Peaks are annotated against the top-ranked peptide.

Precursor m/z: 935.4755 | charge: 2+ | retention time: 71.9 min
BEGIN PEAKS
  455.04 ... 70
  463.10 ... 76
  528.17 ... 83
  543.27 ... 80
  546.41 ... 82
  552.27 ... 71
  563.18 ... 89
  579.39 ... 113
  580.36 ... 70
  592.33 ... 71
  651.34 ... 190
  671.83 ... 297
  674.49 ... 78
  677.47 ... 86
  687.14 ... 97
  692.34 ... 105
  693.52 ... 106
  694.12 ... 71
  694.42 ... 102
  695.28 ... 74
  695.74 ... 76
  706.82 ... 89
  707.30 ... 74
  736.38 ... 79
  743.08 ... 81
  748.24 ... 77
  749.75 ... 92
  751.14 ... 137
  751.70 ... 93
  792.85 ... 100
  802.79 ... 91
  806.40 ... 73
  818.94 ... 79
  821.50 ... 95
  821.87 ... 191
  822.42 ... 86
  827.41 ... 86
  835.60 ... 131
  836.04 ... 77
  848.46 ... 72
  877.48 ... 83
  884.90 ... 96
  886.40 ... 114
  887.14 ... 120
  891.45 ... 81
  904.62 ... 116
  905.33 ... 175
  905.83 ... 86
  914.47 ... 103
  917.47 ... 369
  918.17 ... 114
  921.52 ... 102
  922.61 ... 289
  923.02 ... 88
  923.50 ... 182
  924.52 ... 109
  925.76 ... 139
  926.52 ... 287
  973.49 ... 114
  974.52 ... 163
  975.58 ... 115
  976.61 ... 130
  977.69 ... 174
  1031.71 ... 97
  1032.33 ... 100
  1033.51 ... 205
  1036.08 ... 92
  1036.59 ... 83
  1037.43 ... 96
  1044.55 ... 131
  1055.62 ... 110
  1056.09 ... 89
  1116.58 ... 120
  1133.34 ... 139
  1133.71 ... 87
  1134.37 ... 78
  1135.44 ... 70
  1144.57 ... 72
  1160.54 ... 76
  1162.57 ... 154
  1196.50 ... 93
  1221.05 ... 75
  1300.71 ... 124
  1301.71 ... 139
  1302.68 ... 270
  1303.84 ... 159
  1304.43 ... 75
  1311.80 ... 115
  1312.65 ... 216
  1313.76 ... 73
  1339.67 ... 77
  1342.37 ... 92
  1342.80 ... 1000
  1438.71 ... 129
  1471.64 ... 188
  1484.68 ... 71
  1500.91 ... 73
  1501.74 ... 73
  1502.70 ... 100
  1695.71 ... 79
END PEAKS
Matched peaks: 1342.80 [y11], 671.83 [y11^2], 926.52 [precursor-18^2], 1471.64 [y12], 1116.58 [y9], 1196.50 [b11], 528.17 [b5], 546.41 [y4], 1695.71 [b15], 674.49 [y5], 848.46 [b15^2]
Peptide: GLDLEPENTQVKEELR (prob. 90%)
Modifications: none | Calculated monoisotopic mass: 1868.9480 Da | Bond coverage: 6 of 15 | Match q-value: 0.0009 | Protein: Uncharacterized protein (AB1Y20_005325, A0AB34J5M3) | Precursor neutral mass: 1868.936 Da

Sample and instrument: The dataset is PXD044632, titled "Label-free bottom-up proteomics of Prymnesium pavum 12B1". Sample organism: Prymnesium parvum. Sample details: strain: 12B1; material: lyophilized cell pellet; extract: tryptic peptides (urea/SDS lysate). The protease here was trypsin. Spectra were recorded on Orbitrap Fusion using CID fragmentation. Fragments were measured at unit resolution, so match them within 0.5 m/z.